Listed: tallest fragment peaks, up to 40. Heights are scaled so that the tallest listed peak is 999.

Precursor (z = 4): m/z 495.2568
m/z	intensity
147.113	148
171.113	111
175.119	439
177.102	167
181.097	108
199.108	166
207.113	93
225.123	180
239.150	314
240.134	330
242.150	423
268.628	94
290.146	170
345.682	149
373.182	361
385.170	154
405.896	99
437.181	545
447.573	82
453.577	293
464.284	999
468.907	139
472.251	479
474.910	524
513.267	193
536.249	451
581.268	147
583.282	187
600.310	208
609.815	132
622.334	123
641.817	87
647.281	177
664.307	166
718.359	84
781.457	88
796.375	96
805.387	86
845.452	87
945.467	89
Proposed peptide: LQKPTADKPTYAQVM(ox)DR - fairly high, 90%
Elemental formula: C85H140N24O28S
Theoretical neutral mass: 1976.9990 Da
Error: -0.4 ppm
Intensity explained: 48%
Cleavages seen: 7 of 16
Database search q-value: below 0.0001
Protein: Periplasmic chaperone PpiD (VSAL_I0823, B6EHK8)
Location: 545-561
Precursor neutral mass: 1976.998 Da
Order not fixed by the main ion series: L1-Q2, K3-Y11
Assigned peaks: 175.119 (y(1)) | 225.123 (b(2)-NH3) | 242.150 (b(2)) | 268.628 (y(4)^2+) | 290.146 (y(2)) | 373.182 (y(3)-CH4SO) | 385.170 (internal-PTAD) | 437.181 (y(3)) | 472.251 (y(4)-CH4SO) | 513.267 (internal-PTADK) | 536.249 (y(4)) | 600.310 (y(5)-CH4SO) | 622.334 (b(11)^2+) | 647.281 (y(5)-NH3) | 664.307 (y(5)) | 796.375 (y(14)-NH3^2+)

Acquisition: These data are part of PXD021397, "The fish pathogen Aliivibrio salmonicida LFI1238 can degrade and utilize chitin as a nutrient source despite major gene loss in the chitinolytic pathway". The sample derives from Aliivibrio salmonicida LFI1238. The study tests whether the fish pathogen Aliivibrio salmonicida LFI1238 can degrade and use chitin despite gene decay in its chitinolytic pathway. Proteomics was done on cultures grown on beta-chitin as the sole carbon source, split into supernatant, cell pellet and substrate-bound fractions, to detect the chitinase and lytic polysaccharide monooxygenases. The sample: strain: LFI1238; medium: minimal medium with 1% beta-chitin as sole carbon source; time: mid-exponential phase. The proteins were cleaved with trypsin. How were the spectra acquired? On Q Exactive, using HCD.